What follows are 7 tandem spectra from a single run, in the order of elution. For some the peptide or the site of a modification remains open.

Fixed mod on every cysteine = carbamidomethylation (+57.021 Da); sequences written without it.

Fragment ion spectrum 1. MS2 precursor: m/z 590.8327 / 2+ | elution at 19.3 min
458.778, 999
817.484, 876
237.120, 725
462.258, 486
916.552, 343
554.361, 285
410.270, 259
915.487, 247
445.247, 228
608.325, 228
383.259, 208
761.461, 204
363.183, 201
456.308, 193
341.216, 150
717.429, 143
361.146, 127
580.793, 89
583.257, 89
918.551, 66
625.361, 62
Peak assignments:
* 462.258 = y4
* 817.484 = y8
* 916.552 = y9 +V
* 458.778 = y9++
Candidates:
1. TYVGGKLVSEK - probable, 90%
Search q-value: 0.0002
Protein's organism: Flavobacterium johnsoniae
Measured neutral mass: 1179.651 Da

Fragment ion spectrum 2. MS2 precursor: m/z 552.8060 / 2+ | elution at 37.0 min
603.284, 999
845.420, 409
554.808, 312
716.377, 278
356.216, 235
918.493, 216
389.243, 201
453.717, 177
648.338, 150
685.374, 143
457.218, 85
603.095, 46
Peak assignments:
* 389.243 = y3 +ELK
* 603.284 = b5
* 716.377 = b6 +I
* 845.420 = b7 +E
* 457.218 = b4-NH3
* 356.216 = int(IEL)
Candidates:
1. GRYPEIELK - probable, 90%
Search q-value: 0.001
Protein's organism: Flavobacterium johnsoniae
Measured neutral mass: 1103.597 Da

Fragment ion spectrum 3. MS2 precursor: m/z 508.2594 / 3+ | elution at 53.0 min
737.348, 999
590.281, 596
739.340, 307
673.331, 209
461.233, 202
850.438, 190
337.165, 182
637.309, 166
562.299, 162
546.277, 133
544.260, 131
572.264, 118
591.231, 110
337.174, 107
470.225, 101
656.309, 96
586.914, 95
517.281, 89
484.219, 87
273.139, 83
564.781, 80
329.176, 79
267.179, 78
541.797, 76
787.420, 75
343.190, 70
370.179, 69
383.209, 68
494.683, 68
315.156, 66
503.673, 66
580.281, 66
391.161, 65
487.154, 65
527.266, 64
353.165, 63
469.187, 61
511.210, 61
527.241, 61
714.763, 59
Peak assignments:
* 461.233 = y4
* 590.281 = y5 +E
* 737.348 = y6 +F
* 850.438 = y7 +I
* 273.139 = b4++
* 673.331 = b5 +Q
* 337.165 = b5++
* 329.176 = y3-H2O
* 572.264 = y5-H2O
* 527.266 = b4-H2O
* 656.309 = b5-NH3
* 580.281 = b9-NH3++
* 391.161 = int(FEN)
Candidates:
1. KETWQIFENEAK - probable, 90%
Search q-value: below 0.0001
Protein's organism: Flavobacterium johnsoniae
Measured neutral mass: 1521.756 Da

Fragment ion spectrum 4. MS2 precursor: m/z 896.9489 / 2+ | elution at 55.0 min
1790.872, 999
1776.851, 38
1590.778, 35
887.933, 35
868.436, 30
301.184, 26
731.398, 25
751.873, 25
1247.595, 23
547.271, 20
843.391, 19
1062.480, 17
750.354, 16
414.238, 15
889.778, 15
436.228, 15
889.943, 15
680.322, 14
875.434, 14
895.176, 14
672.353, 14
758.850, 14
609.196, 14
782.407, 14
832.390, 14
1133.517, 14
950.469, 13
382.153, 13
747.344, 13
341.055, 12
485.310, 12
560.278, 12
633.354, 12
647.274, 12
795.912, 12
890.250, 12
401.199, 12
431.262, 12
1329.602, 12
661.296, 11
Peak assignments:
* 1062.480 = y8
* 1133.517 = y9 +A
* 1590.778 = y13
* 547.271 = b5
* 731.398 = b7 +LA
* 750.354 = b13++
* 414.238 = b4-H2O
* 887.933 = parent-H2O++
Candidates:
1. TTKTDLADNTFYQFK - probable, 90%
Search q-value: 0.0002
Protein's organism: Flavobacterium johnsoniae
Measured neutral mass: 1791.883 Da

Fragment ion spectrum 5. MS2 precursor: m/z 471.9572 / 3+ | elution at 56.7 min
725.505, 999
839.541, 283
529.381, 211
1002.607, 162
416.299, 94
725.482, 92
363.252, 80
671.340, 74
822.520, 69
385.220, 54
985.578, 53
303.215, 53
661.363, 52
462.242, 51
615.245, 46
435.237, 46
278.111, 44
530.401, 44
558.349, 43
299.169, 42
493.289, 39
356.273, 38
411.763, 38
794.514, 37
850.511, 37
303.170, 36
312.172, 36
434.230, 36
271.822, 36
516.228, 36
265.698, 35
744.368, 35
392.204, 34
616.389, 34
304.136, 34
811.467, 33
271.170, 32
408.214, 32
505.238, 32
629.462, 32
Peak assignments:
* 303.215 = y2 +KR
* 416.299 = y3 +L
* 529.381 = y4 +I
* 725.505 = y6 +PV
* 363.252 = y6++
* 839.541 = y7 +N
* 1002.607 = y8 +Y
* 558.349 = y9++ +L
* 299.169 = b4
* 822.520 = y7-NH3
* 411.763 = y7-NH3++
* 985.578 = y8-NH3
* 493.289 = y8-NH3++
* 671.340 = b7-H2O
* 278.111 = int(YN)
Candidates:
1. IAGGLYNPVILKR - confident, 99%
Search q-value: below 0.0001
Measured neutral mass: 1412.850 Da

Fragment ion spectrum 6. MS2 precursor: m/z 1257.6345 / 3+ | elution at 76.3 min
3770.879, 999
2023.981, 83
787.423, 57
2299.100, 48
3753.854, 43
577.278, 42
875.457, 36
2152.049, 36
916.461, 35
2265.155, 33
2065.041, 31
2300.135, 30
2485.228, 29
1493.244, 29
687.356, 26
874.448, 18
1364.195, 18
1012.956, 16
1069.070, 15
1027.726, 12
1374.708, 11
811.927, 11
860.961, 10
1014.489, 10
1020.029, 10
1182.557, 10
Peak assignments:
* 577.278 = y5
* 787.423 = y7 +PI
* 916.461 = y8 +E
* 2023.981 = y18
* 2152.049 = y19 +Q
* 2299.100 = y20 +F
* 687.356 = b13++
* 874.448 = b16++ +VFQ
* 2065.041 = b19 +PGY
* 2265.155 = b21 +TV
* 2485.228 = b23 +GY
* 1364.195 = b25++ +LE
* 3770.879 = parent
Candidates:
1. IIAGVDKNYQGDVVFQPGYTVGYLEQEPILDDSK - probable, 90%
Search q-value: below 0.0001
Protein's organism: Flavobacterium johnsoniae
Measured neutral mass: 3769.882 Da

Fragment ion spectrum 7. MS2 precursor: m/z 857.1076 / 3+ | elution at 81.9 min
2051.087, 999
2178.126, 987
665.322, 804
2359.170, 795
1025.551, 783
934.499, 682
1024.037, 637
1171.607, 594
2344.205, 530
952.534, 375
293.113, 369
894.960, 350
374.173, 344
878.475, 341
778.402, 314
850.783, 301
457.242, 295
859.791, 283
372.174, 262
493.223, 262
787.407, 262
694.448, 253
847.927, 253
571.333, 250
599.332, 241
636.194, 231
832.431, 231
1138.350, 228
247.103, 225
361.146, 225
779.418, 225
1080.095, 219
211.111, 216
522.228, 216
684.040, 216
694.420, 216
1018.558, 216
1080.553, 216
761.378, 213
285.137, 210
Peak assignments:
* 665.322 = y5
* 778.402 = y6 +I
* 934.499 = y8 +GV
* 2178.126 = y18
* 761.378 = y6-NH3
* 1080.553 = y9-NH3
* 211.111 = b2-H2O
* 374.173 = b3-H2O
* 599.332 = b10-NH3++
* 372.174 = int(ELE)
* 694.448 = int(PILKEL)
Candidates:
1. EVYEPILKELEEYGVIFNEQK - possible, 60%
Measured neutral mass: 2568.301 Da

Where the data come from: The origin of the sample is Flavobacterium johnsoniae. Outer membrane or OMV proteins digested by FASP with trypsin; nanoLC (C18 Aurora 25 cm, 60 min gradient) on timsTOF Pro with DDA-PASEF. Sample details: medium: CYE medium. The digesting enzyme was trypsin. Instrument used: timsTOF Pro.